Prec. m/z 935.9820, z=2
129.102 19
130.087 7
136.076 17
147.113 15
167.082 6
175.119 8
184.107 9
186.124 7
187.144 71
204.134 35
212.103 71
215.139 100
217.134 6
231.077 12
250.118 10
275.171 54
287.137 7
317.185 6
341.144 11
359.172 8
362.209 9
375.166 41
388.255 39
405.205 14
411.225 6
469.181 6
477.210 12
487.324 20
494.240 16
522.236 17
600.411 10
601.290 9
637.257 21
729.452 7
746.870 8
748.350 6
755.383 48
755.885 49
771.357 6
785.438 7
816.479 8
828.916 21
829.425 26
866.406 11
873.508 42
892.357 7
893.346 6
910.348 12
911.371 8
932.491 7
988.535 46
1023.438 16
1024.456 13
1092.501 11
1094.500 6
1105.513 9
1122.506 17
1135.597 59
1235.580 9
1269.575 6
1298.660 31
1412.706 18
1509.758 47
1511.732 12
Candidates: {"TLFPNYFN[+0.9840]GSEIVIAGK": "99%"}
Molecular formula: C88H131N19O26
Mass error: -1.0 ppm
Matched intensity: 76%
Backbone bonds with an ion: 15 of 16
Order taken from the database: T1-L2
Marked peaks:
147.113  y1
204.134  y2
275.171  y3
388.255  y4
487.324  y5
600.411  y6
729.452  y7
816.479  y8
873.508  y9
988.535  y10
1135.597  y11
1298.660  y12
1412.706  y13
1509.758  y14
755.383  y14++
828.916  y15++
215.139  b2
362.209  b3
129.102  y1-H2O
130.087  y1-NH3
186.124  y2-H2O
746.870  y14-NH3++
866.406  b7-NH3
187.144  a2
184.107  int PN-CO
212.103  int PN
359.172  int FPN
375.166  int PNY
522.236  int FPNY
136.076  imm. Y
755.885  y14++ isotope
829.425  y15++ isotope

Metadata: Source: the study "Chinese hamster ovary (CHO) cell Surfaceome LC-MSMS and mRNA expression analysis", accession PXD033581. Sample: Cricetulus griseus. Recorded for this sample: strain: CHO cells; material: cells; extract: cell surface capture N-glycopeptides (biotin hydrazide, streptavidin, PNGaseF release). The peptides come from proteins digested with trypsin. Mass spectrometer used: Q Exactive HF-X.